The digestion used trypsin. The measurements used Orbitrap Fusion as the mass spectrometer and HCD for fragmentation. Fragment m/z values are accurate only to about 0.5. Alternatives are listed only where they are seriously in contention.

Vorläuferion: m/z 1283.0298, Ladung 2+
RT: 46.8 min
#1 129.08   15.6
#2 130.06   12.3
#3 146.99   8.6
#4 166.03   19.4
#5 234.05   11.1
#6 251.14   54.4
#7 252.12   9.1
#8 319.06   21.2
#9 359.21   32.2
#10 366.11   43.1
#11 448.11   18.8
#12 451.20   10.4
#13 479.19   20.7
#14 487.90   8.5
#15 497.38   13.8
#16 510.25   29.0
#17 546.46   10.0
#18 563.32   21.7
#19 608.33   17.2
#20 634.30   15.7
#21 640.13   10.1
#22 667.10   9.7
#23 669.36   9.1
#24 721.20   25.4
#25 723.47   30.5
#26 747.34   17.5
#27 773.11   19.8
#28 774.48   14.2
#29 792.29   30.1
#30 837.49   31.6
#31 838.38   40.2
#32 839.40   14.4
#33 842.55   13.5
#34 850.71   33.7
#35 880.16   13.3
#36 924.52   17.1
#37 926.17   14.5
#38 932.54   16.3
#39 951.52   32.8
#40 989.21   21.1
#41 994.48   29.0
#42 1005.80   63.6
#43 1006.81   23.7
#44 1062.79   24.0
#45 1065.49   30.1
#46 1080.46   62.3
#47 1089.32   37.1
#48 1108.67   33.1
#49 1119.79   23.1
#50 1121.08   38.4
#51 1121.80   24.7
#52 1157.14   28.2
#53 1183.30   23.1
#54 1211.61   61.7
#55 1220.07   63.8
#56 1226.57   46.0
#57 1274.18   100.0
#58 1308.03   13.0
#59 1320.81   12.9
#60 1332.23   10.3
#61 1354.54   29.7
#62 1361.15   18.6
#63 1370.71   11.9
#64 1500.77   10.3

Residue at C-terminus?
R, that is, arginine.

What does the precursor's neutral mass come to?
It is 2564.045 Da, since (m/z − 1.00728) × 2 gives that value.

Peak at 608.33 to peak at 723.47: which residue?
A difference of 115.14 is observed; it matches aspartate (D), residue mass 115.03.

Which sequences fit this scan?
IHDLEDDLEMSSDASDASGEEGSR
Posterior probability: 99%
Other contenders: none close

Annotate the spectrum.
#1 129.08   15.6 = none
#2 130.06   12.3 = none
#3 146.99   8.6 = none
#4 166.03   19.4 = none
#5 234.05   11.1 = none
#6 251.14   54.4 = b2
#7 252.12   9.1 = none
#8 319.06   21.2 = y3
#9 359.21   32.2 = none
#10 366.11   43.1 = b3
#11 448.11   18.8 = y4
#12 451.20   10.4 = a4
#13 479.19   20.7 = b4
#14 487.90   8.5 = none
#15 497.38   13.8 = none
#16 510.25   29.0 = none
#17 546.46   10.0 = none
#18 563.32   21.7 = none
#19 608.33   17.2 = b5
#20 634.30   15.7 = y6
#21 640.13   10.1 = none
#22 667.10   9.7 = none
#23 669.36   9.1 = none
#24 721.20   25.4 = y7
#25 723.47   30.5 = b6
#26 747.34   17.5 = none
#27 773.11   19.8 = none
#28 774.48   14.2 = none
#29 792.29   30.1 = y8
#30 837.49   31.6 = none
#31 838.38   40.2 = b7
#32 839.40   14.4 = b7 13C
#33 842.55   13.5 = none
#34 850.71   33.7 = none
#35 880.16   13.3 = none
#36 924.52   17.1 = none
#37 926.17   14.5 = none
#38 932.54   16.3 = none
#39 951.52   32.8 = b8
#40 989.21   21.1 = none
#41 994.48   29.0 = y10
#42 1005.80   63.6 = none
#43 1006.81   23.7 = none
#44 1062.79   24.0 = none
#45 1065.49   30.1 = y11
#46 1080.46   62.3 = b9
#47 1089.32   37.1 = none
#48 1108.67   33.1 = none
#49 1119.79   23.1 = none
#50 1121.08   38.4 = none
#51 1121.80   24.7 = none
#52 1157.14   28.2 = none
#53 1183.30   23.1 = none
#54 1211.61   61.7 = b10
#55 1220.07   63.8 = none
#56 1226.57   46.0 = y23²⁺
#57 1274.18   100.0 = prec-H2O²⁺
#58 1308.03   13.0 = none
#59 1320.81   12.9 = none
#60 1332.23   10.3 = none
#61 1354.54   29.7 = y14
#62 1361.15   18.6 = none
#63 1370.71   11.9 = none
#64 1500.77   10.3 = b13

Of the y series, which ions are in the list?
y3, y4, y6, y7, y8, y10, y11, y14 and y23.

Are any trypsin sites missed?
No.